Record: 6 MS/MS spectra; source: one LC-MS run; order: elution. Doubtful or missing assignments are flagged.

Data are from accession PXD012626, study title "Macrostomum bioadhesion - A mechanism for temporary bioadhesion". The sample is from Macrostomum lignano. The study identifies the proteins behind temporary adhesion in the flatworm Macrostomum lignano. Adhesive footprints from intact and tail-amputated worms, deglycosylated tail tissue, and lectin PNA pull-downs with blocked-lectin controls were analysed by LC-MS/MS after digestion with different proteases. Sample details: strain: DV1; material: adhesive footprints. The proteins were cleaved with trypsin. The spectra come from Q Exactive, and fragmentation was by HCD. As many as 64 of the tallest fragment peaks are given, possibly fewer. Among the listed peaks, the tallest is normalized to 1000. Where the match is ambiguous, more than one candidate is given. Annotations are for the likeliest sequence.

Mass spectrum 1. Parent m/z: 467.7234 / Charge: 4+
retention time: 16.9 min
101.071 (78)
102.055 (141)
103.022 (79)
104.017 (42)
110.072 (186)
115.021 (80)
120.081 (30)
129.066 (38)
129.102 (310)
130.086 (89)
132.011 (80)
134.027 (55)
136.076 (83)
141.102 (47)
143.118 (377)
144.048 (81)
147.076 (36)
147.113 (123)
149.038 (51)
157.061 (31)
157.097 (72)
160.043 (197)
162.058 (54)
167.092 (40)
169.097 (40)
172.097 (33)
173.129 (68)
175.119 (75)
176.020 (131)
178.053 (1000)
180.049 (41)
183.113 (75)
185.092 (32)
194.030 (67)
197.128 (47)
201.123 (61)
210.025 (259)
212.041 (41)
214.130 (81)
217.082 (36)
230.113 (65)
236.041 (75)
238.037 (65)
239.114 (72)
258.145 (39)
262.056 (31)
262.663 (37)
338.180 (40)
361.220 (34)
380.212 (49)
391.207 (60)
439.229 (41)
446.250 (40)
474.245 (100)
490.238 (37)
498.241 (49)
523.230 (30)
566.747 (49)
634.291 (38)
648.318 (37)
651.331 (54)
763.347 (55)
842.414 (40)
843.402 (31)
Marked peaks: y1 147.113, y7 843.402, y9++ 523.230, y10++ 566.747, b2 201.123, b3 338.180, b4 439.229, y1-H2O 129.102, y1-NH3 130.086, y2-H2O 258.145, b2-H2O 183.113, a2 173.129, Q immonium 101.071, E immonium 102.055, H immonium 110.072
Suggested sequence: TVHTLSPSSDSQH(+57.02)GTEK
Conf.: 35%
Observed mass: 1866.864 Da

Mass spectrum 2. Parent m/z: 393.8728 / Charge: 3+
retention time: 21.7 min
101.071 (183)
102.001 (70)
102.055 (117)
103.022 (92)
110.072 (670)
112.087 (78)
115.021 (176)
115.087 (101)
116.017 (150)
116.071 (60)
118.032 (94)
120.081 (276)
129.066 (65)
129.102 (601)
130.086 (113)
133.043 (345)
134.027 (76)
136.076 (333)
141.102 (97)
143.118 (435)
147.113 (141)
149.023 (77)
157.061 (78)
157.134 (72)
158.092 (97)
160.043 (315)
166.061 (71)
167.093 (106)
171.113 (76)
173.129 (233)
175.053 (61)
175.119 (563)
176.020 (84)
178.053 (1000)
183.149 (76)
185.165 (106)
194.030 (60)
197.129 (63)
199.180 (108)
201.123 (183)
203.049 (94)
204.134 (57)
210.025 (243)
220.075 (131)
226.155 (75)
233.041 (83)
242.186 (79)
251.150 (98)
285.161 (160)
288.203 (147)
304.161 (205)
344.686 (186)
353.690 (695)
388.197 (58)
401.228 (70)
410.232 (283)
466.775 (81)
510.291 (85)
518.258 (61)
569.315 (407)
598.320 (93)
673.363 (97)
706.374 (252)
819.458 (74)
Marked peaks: y1 175.119, y2 288.203, y4 569.315, y4++ 285.161, y5 706.374, y5++ 353.690, y6 819.458, y6++ 410.232, y7++ 466.775, y8++ 510.291, y1-NH3 158.092, y5-H2O++ 344.686, y6-H2O++ 401.228, a1 133.043, a2 220.075, precursor-NH3+++ 388.197, H immonium 110.072, R-NH3 immonium 112.087
Suggested sequence: C(+57.02)SLLHSH(+57.02)IR
Conf.: 75%
Observed mass: 1178.597 Da

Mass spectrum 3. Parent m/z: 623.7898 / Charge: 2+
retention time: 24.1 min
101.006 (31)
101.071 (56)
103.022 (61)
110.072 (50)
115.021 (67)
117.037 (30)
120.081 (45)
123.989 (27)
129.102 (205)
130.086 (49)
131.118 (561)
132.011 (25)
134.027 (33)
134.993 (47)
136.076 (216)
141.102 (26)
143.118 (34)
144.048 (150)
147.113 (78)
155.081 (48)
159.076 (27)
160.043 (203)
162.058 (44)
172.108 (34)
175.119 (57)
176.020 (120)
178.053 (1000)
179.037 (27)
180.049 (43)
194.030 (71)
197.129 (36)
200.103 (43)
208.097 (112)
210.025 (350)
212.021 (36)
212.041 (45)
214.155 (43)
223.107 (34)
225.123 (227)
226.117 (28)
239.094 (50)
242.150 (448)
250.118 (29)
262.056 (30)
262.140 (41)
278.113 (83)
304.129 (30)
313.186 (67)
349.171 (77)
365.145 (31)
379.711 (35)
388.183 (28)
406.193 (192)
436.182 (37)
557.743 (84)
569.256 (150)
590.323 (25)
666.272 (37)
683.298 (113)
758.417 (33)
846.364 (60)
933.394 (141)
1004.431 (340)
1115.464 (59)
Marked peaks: y1 147.113, y2 262.140, y3 349.171, y4 406.193, y5 569.256, y6 683.298, y7 846.364, y8 933.394, y9 1004.431, b2 242.150, b3 313.186, y1-H2O 129.102, y1-NH3 130.086, y4-H2O 388.183, y6-NH3 666.272, y10-NH3 1115.464, y10-H2O++ 557.743, b2-NH3 225.123, a2 214.155, SYN internal 365.145, ASYN internal 436.182, Q immonium 101.071, Y immonium 136.076
Suggested sequence: LQASYNYGSDK with an M+1 precursor
Conf.: 99%
Calculated mass: 1244.5673 Da
Explained intensity: 42%
Bonds covered: 9 of 10
Observed mass: 1245.565 Da (M+1 peak)
Order not fixed by the main ion series: L1-Q2

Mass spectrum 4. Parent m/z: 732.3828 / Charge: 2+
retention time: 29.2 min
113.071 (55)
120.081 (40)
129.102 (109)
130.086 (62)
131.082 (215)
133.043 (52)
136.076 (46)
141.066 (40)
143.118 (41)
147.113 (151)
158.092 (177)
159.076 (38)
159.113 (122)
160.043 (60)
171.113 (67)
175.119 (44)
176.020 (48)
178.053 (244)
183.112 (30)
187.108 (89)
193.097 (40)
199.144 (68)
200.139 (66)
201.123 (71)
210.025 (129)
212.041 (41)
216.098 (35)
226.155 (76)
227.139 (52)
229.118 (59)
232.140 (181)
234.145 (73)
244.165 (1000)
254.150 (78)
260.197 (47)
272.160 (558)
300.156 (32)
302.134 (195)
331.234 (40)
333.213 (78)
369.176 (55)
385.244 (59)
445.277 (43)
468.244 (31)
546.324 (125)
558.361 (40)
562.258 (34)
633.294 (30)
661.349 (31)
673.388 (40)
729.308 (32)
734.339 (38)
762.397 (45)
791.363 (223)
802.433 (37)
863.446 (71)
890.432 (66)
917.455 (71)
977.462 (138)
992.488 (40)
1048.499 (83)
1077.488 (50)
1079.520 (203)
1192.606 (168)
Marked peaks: y1 147.113, y2 234.145, y3 333.213, y6 546.324, y7 661.349, y8 762.397, y9 863.446, y10 992.488, y11 1079.520, y12 1192.606, b1 159.076, b2 272.160, b3 385.244, y1-H2O 129.102, y1-NH3 130.086, b2-H2O 254.150, a1 131.082, a2 244.165, VS-CO internal 159.113, IS-H2O internal 183.112, VS internal 187.108, VV internal 199.144, IS internal 201.123
Suggested sequence: (+57.02)-TLISETTDGGVVSK
Conf.: 85%
Calculated mass: 1462.7515 Da
Mass error: -0.3 ppm
Explained intensity: 54%
Bonds covered: 11 of 13
Observed mass: 1462.751 Da
Order not fixed by the main ion series: G9-V11

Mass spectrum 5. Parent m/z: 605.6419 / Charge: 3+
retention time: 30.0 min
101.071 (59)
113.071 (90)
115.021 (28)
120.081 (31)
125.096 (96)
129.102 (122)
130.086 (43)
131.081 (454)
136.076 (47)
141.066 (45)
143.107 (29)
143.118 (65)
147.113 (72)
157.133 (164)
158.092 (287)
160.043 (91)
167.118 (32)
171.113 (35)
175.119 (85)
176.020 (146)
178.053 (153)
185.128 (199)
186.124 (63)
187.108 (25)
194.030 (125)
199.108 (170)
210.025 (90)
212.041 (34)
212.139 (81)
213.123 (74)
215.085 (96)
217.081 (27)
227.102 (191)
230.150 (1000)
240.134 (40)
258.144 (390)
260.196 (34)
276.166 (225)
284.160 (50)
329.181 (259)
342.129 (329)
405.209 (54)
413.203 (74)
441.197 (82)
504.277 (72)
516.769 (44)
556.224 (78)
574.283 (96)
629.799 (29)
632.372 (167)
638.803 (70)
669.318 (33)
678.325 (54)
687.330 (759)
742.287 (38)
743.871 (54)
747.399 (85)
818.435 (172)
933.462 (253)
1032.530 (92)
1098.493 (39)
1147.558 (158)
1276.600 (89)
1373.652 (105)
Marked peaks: y1 175.119, y2 276.166, y3 405.209, y4 504.277, y5 632.372, y6 747.399, y7 818.435, y8 933.462, y9 1032.530, y9++ 516.769, y10 1147.558, y10++ 574.283, y11 1276.600, y11++ 638.803, y12 1373.652, y12++ 687.330, y13++ 743.871, b2 258.144, b3 329.181, y1-NH3 158.092, y11-H2O++ 629.799, y12-H2O++ 678.325, b2-H2O 240.134, a1 131.081, a2 230.150, VA-CO internal 143.118, AL-CO internal 157.133, VA internal 171.113, AL internal 185.128, PE-CO internal 199.108, PE internal 227.102, PED internal 342.129, PEDV internal 441.197, PEDVD internal 556.224
Suggested sequence: (+57.02)-TVALPEDVDADKVETR
Conf.: 70%
Observed mass: 1813.904 Da

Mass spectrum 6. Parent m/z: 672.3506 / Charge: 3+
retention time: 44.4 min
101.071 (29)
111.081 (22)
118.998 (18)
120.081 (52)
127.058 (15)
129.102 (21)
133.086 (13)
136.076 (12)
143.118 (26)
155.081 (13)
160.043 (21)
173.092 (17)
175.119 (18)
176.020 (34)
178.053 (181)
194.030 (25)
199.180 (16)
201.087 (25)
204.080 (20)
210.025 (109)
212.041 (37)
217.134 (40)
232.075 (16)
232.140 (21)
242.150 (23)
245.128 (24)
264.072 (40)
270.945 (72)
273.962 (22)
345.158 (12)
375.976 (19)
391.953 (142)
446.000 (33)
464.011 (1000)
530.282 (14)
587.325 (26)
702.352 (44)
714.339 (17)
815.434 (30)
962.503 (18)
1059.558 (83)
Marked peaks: y1 175.119, y2 232.140, y5 587.325, y6 702.352, y7 815.434, y8 962.503, y9 1059.558, y9++ 530.282, b2 201.087, b8 714.339, a2 173.092, Q immonium 101.071, F immonium 120.081
Suggested sequence: AEGNASAILQPFLDNQIGR with an M+1 precursor
Conf.: 99%
Calculated mass: 2013.0280 Da
Explained intensity: 16%
Bonds covered: 9 of 18
Observed mass: 2014.030 Da (M+1 peak)
Order not fixed by the main ion series: A1-E2, G3-I8, L9-Q10, N15-I17